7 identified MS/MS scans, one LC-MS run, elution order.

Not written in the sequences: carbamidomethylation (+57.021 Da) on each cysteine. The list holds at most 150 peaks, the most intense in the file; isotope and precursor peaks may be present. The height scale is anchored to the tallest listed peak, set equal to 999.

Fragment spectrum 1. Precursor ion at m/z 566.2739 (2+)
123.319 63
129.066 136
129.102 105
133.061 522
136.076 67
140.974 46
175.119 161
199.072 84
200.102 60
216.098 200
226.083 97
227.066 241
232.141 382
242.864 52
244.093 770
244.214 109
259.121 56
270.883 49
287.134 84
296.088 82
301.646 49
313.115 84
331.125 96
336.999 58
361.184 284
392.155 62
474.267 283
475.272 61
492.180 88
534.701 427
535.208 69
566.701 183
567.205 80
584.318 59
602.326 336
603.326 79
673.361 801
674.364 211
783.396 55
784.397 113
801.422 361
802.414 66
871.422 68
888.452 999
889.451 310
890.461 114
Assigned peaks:
- y_8, 888.452
- y_6, 673.361
- b_2, 244.093
- y_2, 232.141
- y_7, 801.422
- y_5, 602.326
- y_8 13C, 889.451
- y_3, 361.184
- y_4, 474.267
- b_2-NH3, 227.066
- y_6 13C, 674.364
- a_2, 216.098
- y_1, 175.119
- y_8 13C2, 890.461
- y_7-NH3, 784.397
- b_2-H2O, 226.083
- b_3, 331.125
- b_3-H2O, 313.115
- int. SQA, 287.134
- y_5 13C, 603.326
- y_8-NH3, 871.422
- y_4 13C, 475.272
- int. QA, 200.102
- y_5-H2O, 584.318
ID: DQSQAQLEGR, probability 0.99
Modifications: none
Explained intensity: 71%
Bonds covered: 8 of 9
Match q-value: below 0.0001
Precursor neutral mass: 1130.533 Da

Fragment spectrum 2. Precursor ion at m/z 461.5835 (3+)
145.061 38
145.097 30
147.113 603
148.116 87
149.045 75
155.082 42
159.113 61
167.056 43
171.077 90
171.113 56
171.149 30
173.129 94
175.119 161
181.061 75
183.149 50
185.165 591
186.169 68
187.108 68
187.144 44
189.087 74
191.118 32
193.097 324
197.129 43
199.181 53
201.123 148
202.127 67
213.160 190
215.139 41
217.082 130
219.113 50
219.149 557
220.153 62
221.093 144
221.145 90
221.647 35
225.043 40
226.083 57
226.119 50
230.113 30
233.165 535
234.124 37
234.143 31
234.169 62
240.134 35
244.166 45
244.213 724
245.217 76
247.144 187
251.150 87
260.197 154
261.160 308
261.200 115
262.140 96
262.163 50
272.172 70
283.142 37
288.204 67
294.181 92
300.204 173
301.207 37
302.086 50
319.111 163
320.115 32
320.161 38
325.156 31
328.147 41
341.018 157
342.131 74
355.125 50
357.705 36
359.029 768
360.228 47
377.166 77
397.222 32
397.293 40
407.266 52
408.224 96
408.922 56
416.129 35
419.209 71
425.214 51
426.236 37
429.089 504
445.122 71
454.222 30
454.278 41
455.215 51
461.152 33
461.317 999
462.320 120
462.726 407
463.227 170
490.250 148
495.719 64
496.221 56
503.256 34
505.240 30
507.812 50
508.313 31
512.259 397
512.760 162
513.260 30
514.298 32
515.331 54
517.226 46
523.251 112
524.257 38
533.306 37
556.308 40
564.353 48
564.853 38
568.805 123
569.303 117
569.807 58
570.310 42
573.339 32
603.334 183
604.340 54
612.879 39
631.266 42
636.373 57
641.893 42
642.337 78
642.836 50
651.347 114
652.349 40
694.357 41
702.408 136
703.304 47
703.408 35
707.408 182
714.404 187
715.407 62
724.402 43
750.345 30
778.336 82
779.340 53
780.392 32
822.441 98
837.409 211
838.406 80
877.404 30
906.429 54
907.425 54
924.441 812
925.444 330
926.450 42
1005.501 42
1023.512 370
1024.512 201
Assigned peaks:
- y_8, 924.441
- y_1, 147.113
- a_2, 219.149
- y_9²⁺, 512.259
- y_9, 1023.512
- y_8 13C, 925.444
- y_7, 837.409
- y_9 13C, 1024.512
- b_2, 247.144
- y_9²⁺ 13C, 512.760
- y_10²⁺, 568.805
- y_10²⁺ 13C, 569.303
- y_5, 651.347
- y_4, 523.251
- y_3, 408.224
- y_2, 294.181
- y_1 13C, 148.116
- y_7 13C, 838.406
- y_11²⁺, 642.337
- y_7²⁺, 419.209
- a_2 13C, 220.153
- y_10²⁺ 13C2, 569.807
- y_8-H2O, 906.429
- y_8-H2O 13C, 907.425
- y_11²⁺ 13C, 642.836
- b_3, 360.228
- y_10²⁺ 13C3, 570.310
- y_9-H2O, 1005.501
- y_8 13C2, 926.450
- y_5 13C, 652.349
- y_4 13C, 524.257
- y_9-H2O²⁺, 503.256
- y_6, 780.392
- y_9²⁺ 13C2, 513.260
- y_4-H2O, 505.240
ID: VFIVSGEKDNFK, probability 0.99
Modifications: none
Explained intensity: 31%
Bonds covered: 11 of 11
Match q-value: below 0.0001
Precursor neutral mass: 1381.729 Da

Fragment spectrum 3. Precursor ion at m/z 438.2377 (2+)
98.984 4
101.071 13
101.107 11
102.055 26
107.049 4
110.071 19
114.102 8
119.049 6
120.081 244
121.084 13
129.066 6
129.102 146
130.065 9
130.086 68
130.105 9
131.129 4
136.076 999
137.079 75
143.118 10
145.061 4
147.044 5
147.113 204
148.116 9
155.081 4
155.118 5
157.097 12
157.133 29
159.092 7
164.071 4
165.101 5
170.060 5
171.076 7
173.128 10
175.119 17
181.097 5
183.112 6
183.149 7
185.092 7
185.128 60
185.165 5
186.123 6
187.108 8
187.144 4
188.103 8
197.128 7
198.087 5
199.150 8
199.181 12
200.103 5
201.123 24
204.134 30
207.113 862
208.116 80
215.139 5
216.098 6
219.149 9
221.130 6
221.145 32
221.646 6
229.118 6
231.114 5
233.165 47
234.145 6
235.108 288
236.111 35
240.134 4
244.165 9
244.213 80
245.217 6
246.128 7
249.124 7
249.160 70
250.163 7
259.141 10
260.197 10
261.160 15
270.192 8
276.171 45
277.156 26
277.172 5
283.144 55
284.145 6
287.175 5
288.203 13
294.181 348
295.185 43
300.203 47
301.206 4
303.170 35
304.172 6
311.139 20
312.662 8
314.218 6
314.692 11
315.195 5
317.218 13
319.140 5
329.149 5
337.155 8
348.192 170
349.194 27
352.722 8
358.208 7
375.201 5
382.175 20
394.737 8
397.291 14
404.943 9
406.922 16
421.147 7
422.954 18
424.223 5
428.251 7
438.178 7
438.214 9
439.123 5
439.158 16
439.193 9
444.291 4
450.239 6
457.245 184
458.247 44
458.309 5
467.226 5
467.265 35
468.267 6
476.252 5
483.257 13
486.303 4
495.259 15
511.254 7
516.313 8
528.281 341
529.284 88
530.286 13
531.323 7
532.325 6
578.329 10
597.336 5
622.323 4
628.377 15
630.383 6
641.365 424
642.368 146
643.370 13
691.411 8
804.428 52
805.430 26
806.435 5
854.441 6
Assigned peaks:
- imm. Y, 136.076
- a_2, 207.113
- y_5, 641.365
- y_2, 294.181
- y_4, 528.281
- b_2, 235.108
- imm. F, 120.081
- y_1, 147.113
- y_3, 457.245
- b_3, 348.192
- y_1-H2O, 129.102
- y_5 13C, 642.368
- y_4 13C, 529.284
- a_2 13C, 208.116
- imm. Y 13C, 137.079
- y_1-NH3, 130.086
- int. IA, 185.128
- int. YF-CO, 283.144
- y_6, 804.428
- y_2-H2O, 276.171
- y_3 13C, 458.247
- y_2 13C, 295.185
- b_2 13C, 236.111
- int. IA-CO, 157.133
- b_3 13C, 349.194
- y_2-NH3, 277.156
- y_6 13C, 805.430
- int. AYF, 382.175
- int. YF, 311.139
- int. IAYF, 495.259
- y_4 13C2, 530.286
- y_5 13C2, 643.370
- imm. F 13C, 121.084
- imm. K, 101.107
- y_1-H2O 13C, 130.105
- y_1 13C, 148.116
- y_4-NH3, 511.254
- int. YF-CO 13C, 284.145
- y_2-H2O 13C, 277.172
- y_6 13C2, 806.435
ID: AYIAYFK, probability 0.99
Modifications: none
Explained intensity: 82%
Bonds covered: 6 of 6
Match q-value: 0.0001
Precursor neutral mass: 874.461 Da

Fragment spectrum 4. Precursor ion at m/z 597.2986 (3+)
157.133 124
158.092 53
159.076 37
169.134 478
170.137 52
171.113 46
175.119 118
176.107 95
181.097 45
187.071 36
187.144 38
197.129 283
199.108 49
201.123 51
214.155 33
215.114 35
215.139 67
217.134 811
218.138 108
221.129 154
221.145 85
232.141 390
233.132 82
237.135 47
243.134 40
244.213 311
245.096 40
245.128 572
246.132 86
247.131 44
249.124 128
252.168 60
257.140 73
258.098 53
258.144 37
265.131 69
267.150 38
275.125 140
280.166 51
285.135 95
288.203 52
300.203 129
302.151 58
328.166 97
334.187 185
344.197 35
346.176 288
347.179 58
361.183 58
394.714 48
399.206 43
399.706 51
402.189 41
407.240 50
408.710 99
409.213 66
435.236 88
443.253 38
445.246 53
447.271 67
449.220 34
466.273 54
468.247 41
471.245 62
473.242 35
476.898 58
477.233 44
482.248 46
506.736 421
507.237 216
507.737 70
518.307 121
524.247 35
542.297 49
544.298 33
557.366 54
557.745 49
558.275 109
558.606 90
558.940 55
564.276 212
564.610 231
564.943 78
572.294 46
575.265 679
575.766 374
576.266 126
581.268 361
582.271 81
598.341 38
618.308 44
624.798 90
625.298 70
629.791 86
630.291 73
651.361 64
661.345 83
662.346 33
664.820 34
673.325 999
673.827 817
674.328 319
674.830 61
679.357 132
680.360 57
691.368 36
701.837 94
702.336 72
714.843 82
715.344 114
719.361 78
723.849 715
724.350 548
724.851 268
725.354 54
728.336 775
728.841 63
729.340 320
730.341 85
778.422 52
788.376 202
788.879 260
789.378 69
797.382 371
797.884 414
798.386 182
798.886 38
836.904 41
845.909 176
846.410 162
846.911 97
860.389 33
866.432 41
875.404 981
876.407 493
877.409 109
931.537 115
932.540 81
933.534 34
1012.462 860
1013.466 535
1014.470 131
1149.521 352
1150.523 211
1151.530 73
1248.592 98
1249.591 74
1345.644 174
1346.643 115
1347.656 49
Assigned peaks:
- y_11²⁺, 673.325
- y_7, 875.404
- y_8, 1012.462
- y_11²⁺ 13C, 673.827
- int. PF-CO, 217.134
- y_6, 728.336
- y_12²⁺, 723.849
- y_9²⁺, 575.265
- int. PF, 245.128
- y_12²⁺ 13C, 724.350
- y_8 13C, 1013.466
- y_7 13C, 876.407
- a_2, 169.134
- y_8²⁺, 506.736
- y_13²⁺ 13C, 797.884
- y_2, 232.141
- y_9²⁺ 13C, 575.766
- y_13²⁺, 797.382
- y_5, 581.268
- y_9, 1149.521
- y_6 13C, 729.340
- y_11²⁺ 13C2, 674.328
- int. PFT, 346.176
- b_2, 197.129
- y_12²⁺ 13C2, 724.851
- y_13-H2O²⁺ 13C, 788.879
- y_14³⁺ 13C, 564.610
- y_8²⁺ 13C, 507.237
- y_14³⁺, 564.276
- y_9 13C, 1150.523
- y_13-H2O²⁺, 788.376
- int. PVH, 334.187
- y_13²⁺ 13C2, 798.386
- y_14²⁺, 845.909
- y_11, 1345.644
- y_14²⁺ 13C, 846.410
- int. FT-CO, 221.129
- int. HH, 275.125
- int. PFTPVH, 679.357
- y_8 13C2, 1014.470
- int. FT, 249.124
- y_9²⁺ 13C2, 576.266
- y_1, 175.119
- y_11 13C, 1346.643
- y_12-H2O²⁺ 13C, 715.344
- y_7 13C2, 877.409
- int. PF-CO 13C, 218.138
- y_10, 1248.592
- int. PFT-H2O, 328.166
- y_14²⁺ 13C2, 846.911
- int. HF, 285.135
- y_10²⁺, 624.798
- int. TPVH, 435.236
- int. PF 13C, 246.132
- y_6 13C2, 730.341
- y_12-H2O²⁺, 714.843
- y_5 13C, 582.271
- y_14³⁺ 13C2, 564.943
- y_10 13C, 1249.591
- y_9 13C2, 1151.530
- int. HF-CO, 257.140
- y_10²⁺ 13C, 625.298
- y_8²⁺ 13C2, 507.737
- y_13-H2O²⁺ 13C2, 789.378
- int. PVHH, 471.245
- y_11²⁺ 13C3, 674.830
- y_3, 361.183
- int. PFT 13C, 347.179
- int. PFTPVH 13C, 680.360
- y_12²⁺ 13C3, 725.354
- b_4, 445.246
- y_1-NH3, 158.092
- a_2 13C, 170.137
- b_7, 778.422
- b_5, 542.297
- y_11 13C2, 1347.656
- int. TP, 199.108
- int. VH, 237.135
- int. TP-CO, 171.113
- y_3²⁺, 181.097
- int. HH-CO, 247.131
- y_14-H2O²⁺, 836.904
- y_13²⁺ 13C3, 798.886
- int. EG-CO, 159.076
- int. EG, 187.071
- y_2-NH3, 215.114
- b_3, 344.197
- y_4, 524.247
ID: VPFTPVHHFFGYEGR, probability 0.99
Modifications: none
Explained intensity: 83%
Bonds covered: 14 of 14
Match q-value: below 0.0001
Precursor neutral mass: 1788.874 Da

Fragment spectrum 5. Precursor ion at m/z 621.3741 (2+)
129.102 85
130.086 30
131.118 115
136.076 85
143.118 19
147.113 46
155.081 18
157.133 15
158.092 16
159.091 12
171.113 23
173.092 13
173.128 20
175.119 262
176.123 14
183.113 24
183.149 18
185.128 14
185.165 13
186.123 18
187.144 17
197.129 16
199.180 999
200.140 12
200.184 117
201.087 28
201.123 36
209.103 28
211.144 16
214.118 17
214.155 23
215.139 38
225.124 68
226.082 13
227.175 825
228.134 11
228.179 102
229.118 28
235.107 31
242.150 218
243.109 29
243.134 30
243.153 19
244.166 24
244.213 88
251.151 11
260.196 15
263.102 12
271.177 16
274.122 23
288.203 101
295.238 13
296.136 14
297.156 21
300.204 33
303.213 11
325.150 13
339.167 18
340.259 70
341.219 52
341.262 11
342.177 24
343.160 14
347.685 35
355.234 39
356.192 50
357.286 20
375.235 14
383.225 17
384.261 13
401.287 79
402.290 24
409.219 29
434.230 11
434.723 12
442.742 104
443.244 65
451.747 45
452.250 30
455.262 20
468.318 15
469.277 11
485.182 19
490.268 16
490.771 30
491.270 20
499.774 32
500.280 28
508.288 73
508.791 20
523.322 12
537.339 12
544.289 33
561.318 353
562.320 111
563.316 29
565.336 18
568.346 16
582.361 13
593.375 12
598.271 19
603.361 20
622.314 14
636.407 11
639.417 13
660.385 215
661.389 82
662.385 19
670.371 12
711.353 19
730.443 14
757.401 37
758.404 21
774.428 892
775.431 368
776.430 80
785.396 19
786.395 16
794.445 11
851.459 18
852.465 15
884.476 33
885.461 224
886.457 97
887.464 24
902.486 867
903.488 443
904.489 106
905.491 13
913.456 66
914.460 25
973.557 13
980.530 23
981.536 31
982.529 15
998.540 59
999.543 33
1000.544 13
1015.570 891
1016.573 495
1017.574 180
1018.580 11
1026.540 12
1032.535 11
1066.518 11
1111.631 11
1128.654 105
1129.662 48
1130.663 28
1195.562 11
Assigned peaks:
- a_2, 199.180
- y_6, 774.428
- y_8, 1015.570
- y_7, 902.486
- b_2, 227.175
- y_8 13C, 1016.573
- y_7 13C, 903.488
- y_6 13C, 775.431
- y_4, 561.318
- y_1, 175.119
- y_7-NH3, 885.461
- int. LQ, 242.150
- y_5, 660.385
- y_8 13C2, 1017.574
- a_2 13C, 200.184
- y_4 13C, 562.320
- y_7 13C2, 904.489
- y_9, 1128.654
- b_2 13C, 228.179
- y_2, 288.203
- y_7-NH3 13C, 886.457
- y_5 13C, 661.389
- y_6 13C2, 776.430
- y_3, 401.287
- y_8²⁺, 508.288
- b_3, 340.259
- y_8-NH3, 998.540
- int. LQN, 356.192
- y_9 13C, 1129.662
- y_7²⁺, 451.747
- int. LLQ, 355.234
- y_6-NH3, 757.401
- y_4-NH3, 544.289
- y_8-NH3 13C, 999.543
- y_8-NH3²⁺, 499.774
- y_7²⁺ 13C, 452.250
- int. QN, 243.109
- y_8-NH3²⁺ 13C, 500.280
- y_9 13C2, 1130.663
- y_3 13C, 402.290
- int. QNV, 342.177
- y_7-NH3 13C2, 887.464
- int. LQ-CO, 214.155
- int. CL, 274.122
- y_6-NH3 13C, 758.404
- y_8²⁺ 13C, 508.791
- int. LQNV, 455.262
- int. LQ 13C, 243.153
- int. NV-CO, 186.123
- b_5-NH3, 565.336
- int. NV, 214.118
- y_1-NH3, 158.092
- y_2-NH3, 271.177
- b_4, 468.318
- y_1 13C, 176.123
- y_8-NH3 13C2, 1000.544
- y_7 13C3, 905.491
- y_3-NH3, 384.261
- b_5, 582.361
- y_8 13C3, 1018.580
- y_9-NH3, 1111.631
- b_3 13C, 341.262
- int. LLQN, 469.277
ID: LLLQNVCLIR, probability 0.99
Modifications: only the fixed ones
Explained intensity: 81%
Bonds covered: 9 of 9
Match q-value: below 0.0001
Precursor neutral mass: 1240.734 Da

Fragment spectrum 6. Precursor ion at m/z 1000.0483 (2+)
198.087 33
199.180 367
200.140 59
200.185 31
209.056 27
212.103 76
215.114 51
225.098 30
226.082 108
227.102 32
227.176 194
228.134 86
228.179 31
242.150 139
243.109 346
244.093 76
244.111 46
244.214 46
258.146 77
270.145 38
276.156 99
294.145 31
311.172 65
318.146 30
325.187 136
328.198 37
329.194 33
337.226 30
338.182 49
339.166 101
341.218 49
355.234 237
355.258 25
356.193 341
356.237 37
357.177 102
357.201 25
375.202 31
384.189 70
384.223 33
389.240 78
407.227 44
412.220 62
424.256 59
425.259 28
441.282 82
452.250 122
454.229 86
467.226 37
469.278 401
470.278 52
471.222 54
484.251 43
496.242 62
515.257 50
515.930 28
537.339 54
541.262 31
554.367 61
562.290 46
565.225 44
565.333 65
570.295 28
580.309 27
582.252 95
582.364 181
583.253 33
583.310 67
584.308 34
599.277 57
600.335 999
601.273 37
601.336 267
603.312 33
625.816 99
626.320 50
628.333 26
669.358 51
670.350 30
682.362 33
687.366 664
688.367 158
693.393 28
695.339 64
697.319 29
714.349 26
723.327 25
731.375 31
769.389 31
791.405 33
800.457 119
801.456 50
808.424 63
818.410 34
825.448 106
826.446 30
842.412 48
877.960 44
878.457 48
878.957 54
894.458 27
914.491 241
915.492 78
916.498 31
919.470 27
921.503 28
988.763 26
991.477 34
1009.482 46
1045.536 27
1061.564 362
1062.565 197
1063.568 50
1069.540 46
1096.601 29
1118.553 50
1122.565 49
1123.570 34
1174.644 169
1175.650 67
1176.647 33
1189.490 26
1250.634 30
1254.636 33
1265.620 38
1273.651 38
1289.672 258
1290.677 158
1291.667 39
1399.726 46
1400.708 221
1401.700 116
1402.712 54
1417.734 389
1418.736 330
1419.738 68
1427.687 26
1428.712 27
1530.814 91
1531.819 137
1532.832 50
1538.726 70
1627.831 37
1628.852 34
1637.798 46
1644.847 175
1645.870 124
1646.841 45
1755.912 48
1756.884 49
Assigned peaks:
- y_5, 600.335
- y_6, 687.366
- b_4, 469.278
- y_12, 1417.734
- a_2, 199.180
- y_9, 1061.564
- int. QN, 243.109
- int. IQN, 356.193
- y_12 13C, 1418.736
- y_5 13C, 601.336
- y_11, 1289.672
- y_8, 914.491
- b_3, 355.234
- y_12-NH3, 1400.708
- y_9 13C, 1062.565
- b_2, 227.176
- b_5, 582.364
- y_14, 1644.847
- y_10, 1174.644
- y_11 13C, 1290.677
- y_6 13C, 688.367
- int. IQ, 242.150
- y_13 13C, 1531.819
- int. PNI, 325.187
- b_4-NH3, 452.250
- y_7, 800.457
- y_12-NH3 13C, 1401.700
- b_7, 825.448
- int. IQD, 357.177
- y_2, 276.156
- y_13, 1530.814
- int. PNIE, 454.229
- int. NI, 228.134
- a_4, 441.282
- y_8 13C, 915.492
- y_3, 389.240
- y_2-H2O, 258.146
- int. PN, 212.103
- int. QD, 244.093
- y_12 13C2, 1419.738
- y_10 13C, 1175.650
- y_5-NH3, 583.310
- b_5-NH3, 565.333
- b_7-NH3, 808.424
- int. NLSP, 412.220
- a_5, 554.367
- int. NI-CO, 200.140
- y_12-NH3 13C2, 1402.712
- int. NIQD, 471.222
- y_15-H2O²⁺ 13C2, 878.957
- b_4 13C, 470.278
- y_6-H2O, 669.358
- int. QN-CO, 215.114
- y_7 13C, 801.456
- y_9 13C2, 1063.568
- y_13 13C2, 1532.832
- y_15-H2O²⁺ 13C, 878.457
- y_12-H2O, 1399.726
- int. QN 13C, 244.111
- y_15-H2O²⁺, 877.960
- int. QNIQ, 484.251
- b_3 13C, 356.237
- y_14-NH3, 1627.831
- y_5-NH3 13C, 584.308
- y_10 13C2, 1176.647
- b_2 13C, 228.179
- a_2 13C, 200.185
- int. IFN, 375.202
- y_8 13C2, 916.498
- b_3-H2O, 337.226
- b_7 13C, 826.446
- b_8-NH3, 921.503
- b_6-NH3, 693.393
ID: IIQNIQDIFNLSPNIEK, probability 0.99
Modifications: none
Explained intensity: 75%
Bonds covered: 13 of 16
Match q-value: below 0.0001
Precursor neutral mass: 1998.082 Da

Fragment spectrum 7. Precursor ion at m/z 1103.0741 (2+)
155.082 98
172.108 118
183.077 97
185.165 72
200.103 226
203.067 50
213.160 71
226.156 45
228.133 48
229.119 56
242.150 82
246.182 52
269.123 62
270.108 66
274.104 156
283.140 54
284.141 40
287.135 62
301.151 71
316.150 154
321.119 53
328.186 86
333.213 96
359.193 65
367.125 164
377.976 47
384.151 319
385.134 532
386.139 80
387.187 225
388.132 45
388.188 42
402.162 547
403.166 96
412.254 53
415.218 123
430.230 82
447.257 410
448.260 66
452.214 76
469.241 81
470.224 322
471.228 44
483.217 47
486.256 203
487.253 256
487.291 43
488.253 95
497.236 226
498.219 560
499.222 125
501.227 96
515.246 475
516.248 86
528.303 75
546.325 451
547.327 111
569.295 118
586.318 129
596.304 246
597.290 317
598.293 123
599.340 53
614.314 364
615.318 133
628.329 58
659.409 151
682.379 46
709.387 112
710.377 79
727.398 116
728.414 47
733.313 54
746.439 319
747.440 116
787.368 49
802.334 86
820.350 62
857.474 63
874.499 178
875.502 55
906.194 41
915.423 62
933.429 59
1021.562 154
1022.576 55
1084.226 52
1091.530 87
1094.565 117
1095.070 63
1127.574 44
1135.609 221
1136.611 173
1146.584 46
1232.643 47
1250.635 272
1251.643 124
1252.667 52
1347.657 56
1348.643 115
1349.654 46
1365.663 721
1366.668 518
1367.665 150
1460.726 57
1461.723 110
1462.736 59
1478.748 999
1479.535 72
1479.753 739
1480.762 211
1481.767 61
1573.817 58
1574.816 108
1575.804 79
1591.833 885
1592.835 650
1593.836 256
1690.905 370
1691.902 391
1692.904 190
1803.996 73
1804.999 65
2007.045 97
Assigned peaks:
- y_13, 1478.748
- y_14, 1591.833
- y_13 13C, 1479.753
- y_12, 1365.663
- y_14 13C, 1592.835
- b_5-NH3, 498.219
- b_4, 402.162
- b_4-NH3, 385.134
- y_12 13C, 1366.668
- b_5, 515.246
- y_5, 546.325
- y_4, 447.257
- y_15 13C, 1691.902
- y_15, 1690.905
- b_6, 614.314
- y_7, 746.439
- b_4-H2O, 384.151
- b_6-NH3, 597.290
- y_11, 1250.635
- a_5, 487.253
- y_14 13C2, 1593.836
- b_6-H2O, 596.304
- b_2, 200.103
- b_5-H2O, 497.236
- int. ASDI, 387.187
- y_10, 1135.609
- y_13 13C2, 1480.762
- y_15 13C2, 1692.904
- y_8, 874.499
- y_10 13C, 1136.611
- int. ASD, 274.104
- int. SDI, 316.150
- y_9, 1021.562
- y_6, 659.409
- y_12 13C2, 1367.665
- b_6 13C, 615.318
- a_6, 586.318
- b_5-NH3 13C, 499.222
- y_11 13C, 1251.643
- b_6-NH3 13C, 598.293
- int. SDIV, 415.218
- a_2, 172.108
- p-NH3²⁺, 1094.565
- b_7, 727.398
- y_7 13C, 747.440
- y_12-NH3, 1348.643
- b_7-H2O, 709.387
- y_5 13C, 547.327
- y_13-NH3, 1461.723
- y_14-NH3, 1574.816
- b_2-NH3, 183.077
- b_4 13C, 403.166
- y_3, 333.213
- a_5 13C, 488.253
- int. DIV, 328.186
- b_5 13C, 516.248
- y_4-NH3, 430.230
- b_4-NH3 13C, 386.139
- b_7-NH3, 710.377
- y_16, 1803.996
- int. IV-CO, 185.165
- int. VNS, 301.151
- int. IV, 213.160
- b_3-NH3, 270.108
- y_4 13C, 448.260
- y_16 13C, 1804.999
- y_8-NH3, 857.474
- p-NH3²⁺ 13C, 1095.070
- b_3-H2O, 269.123
- b_3, 287.135
- y_13 13C3, 1481.767
- y_13-NH3 13C, 1462.736
- y_14-H2O, 1573.817
- y_13-H2O, 1460.726
- int. DI, 229.119
- y_12-H2O, 1347.657
- y_8 13C, 875.502
- int. VNS-H2O, 283.140
- y_2, 246.182
- int. SD, 203.067
- y_12-NH3 13C, 1349.654
- int. ASDI 13C, 388.188
ID: QASDIVILDDNFQSIVNSVK, probability 0.99
Modifications: none
Explained intensity: 85%
Bonds covered: 17 of 19
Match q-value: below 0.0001
Precursor neutral mass: 2204.134 Da

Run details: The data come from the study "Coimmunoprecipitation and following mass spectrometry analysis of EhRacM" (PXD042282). Sample: Entamoeba histolytica HM-1:IMSS. Sample conditions: strain: HM-1:IMSS; material: trophozoites; genotype: HA-EhRacM overexpression; treatment: DSP crosslinking; medium: BIS medium; extract: anti-HA co-immunoprecipitation eluate. The protease here was trypsin. The instrument in this experiment was Orbitrap Fusion Lumos.